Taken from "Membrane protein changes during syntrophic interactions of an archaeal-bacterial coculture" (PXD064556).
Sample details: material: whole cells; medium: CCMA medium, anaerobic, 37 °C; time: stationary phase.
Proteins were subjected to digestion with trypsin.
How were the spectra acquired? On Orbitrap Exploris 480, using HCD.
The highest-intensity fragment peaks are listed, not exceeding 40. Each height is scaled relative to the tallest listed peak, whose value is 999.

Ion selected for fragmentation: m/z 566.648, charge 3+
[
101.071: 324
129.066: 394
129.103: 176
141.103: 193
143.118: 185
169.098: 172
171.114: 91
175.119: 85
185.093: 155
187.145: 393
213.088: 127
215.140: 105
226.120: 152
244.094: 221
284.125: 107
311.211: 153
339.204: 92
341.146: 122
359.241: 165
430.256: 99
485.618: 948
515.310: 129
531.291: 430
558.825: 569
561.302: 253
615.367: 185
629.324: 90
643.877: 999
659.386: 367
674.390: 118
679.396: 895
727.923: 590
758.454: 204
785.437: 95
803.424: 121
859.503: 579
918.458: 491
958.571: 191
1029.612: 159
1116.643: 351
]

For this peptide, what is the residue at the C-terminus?
R, arginine.

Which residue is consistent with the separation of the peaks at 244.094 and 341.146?
The peaks are 97.052 apart, matching proline (P) with residue mass 97.053.

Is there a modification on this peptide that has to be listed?
Negative.

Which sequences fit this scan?
1. GADPAGISAVTVKGDIAR (confidence 99%)

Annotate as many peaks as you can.
175.119 → y1 +R
359.241 → y3 +IA
531.291 → y5 +GD
659.386 → y6 +K
758.454 → y7 +V
859.503 → y8 +T
430.256 → y8(2+)
958.571 → y9 +V
1029.612 → y10 +A
515.310 → y10(2+)
1116.643 → y11 +S
558.825 → y11(2+)
615.367 → y12(2+) +I
643.877 → y13(2+) +G
679.396 → y14(2+) +A
727.923 → y15(2+) +P
485.618 → y15(3+)
785.437 → y16(2+) +D
129.066 → b2 +GA
244.094 → b3 +D
341.146 → b4 +P
101.071 → a2
141.103 → PA-CO internal
143.118 → GI-CO internal
169.098 → PA internal
171.114 → GI internal
185.093 → DP-CO internal
213.088 → DP internal
226.120 → PAG internal
284.125 → ADP internal
339.204 → PAGI internal